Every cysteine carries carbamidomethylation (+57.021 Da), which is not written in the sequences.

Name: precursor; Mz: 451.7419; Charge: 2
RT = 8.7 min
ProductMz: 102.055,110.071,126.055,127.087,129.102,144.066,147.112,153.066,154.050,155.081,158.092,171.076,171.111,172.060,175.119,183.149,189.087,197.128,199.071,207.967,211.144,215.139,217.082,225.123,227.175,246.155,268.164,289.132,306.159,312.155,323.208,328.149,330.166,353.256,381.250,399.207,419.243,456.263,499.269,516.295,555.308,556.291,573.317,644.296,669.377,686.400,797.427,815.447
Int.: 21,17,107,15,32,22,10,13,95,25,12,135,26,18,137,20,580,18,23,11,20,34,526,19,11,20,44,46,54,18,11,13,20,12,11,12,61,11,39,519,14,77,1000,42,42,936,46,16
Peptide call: SELGPLMR (near certain)
Formula: C38H67N11O12S; Calculated mass: 901.4691 Da; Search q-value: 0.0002
Interpreted peaks:
175.119 → y(1)
306.159 → y(2)
419.243 → y(3)
516.295 → y(4)
573.317 → y(5)
686.400 → y(6)
815.447 → y(7)
217.082 → b(2)
330.166 → b(3)
158.092 → y(1)-NH3
289.132 → y(2)-NH3
499.269 → y(4)-NH3
556.291 → y(5)-NH3
669.377 → y(6)-NH3
797.427 → y(7)-H2O
199.071 → b(2)-H2O
312.155 → b(3)-H2O
189.087 → a(2)
127.087 → int(GP-CO)
155.081 → int(GP)
171.111 → int(LG)
183.149 → int(PL-CO)
211.144 → int(PL)
268.164 → int(LGP)
381.250 → int(LGPL)
399.207 → int(GPLM)
102.055 → immonium E

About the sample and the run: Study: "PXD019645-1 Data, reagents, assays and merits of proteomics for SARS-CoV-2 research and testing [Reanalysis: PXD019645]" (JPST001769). Proteins were subjected to digestion with trypsin. Instrument | Orbitrap Fusion Lumos.